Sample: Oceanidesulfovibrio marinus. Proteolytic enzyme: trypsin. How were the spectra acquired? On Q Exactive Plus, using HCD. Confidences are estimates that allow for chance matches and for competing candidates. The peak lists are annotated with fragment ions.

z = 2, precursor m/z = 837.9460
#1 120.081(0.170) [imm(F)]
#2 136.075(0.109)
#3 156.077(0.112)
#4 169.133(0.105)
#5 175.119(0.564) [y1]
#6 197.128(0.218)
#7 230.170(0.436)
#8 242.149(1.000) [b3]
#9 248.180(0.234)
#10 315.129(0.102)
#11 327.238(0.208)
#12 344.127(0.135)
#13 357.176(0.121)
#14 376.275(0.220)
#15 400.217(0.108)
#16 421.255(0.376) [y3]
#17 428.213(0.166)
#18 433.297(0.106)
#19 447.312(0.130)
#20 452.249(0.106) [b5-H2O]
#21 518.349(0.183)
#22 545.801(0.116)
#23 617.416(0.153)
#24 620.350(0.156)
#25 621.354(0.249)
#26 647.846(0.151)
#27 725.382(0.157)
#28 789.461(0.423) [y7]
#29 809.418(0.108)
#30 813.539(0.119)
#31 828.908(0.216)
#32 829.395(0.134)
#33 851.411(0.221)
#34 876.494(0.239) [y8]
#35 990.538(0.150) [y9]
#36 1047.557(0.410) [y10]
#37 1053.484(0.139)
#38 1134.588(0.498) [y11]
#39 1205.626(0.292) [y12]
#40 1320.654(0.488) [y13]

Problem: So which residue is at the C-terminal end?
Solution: R, that is, arginine.

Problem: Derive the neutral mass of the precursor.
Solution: M = (m/z − 1.00728) × 2 = 1673.877 Da.

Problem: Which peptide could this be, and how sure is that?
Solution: AGLIDASGNSPTGIFVR [99%]

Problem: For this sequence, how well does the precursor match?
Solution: Taking 837.9441 as the calculated m/z, the error equals +2.2 ppm.

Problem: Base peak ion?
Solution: The peak at m/z 242.149 is b3: the first 3 residues (AGL), charge 1+.

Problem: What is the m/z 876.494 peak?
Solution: Identity of m/z 876.494: y8 - the last 8 residues (SPTGIFVR), charge 1+.

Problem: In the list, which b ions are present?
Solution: b3.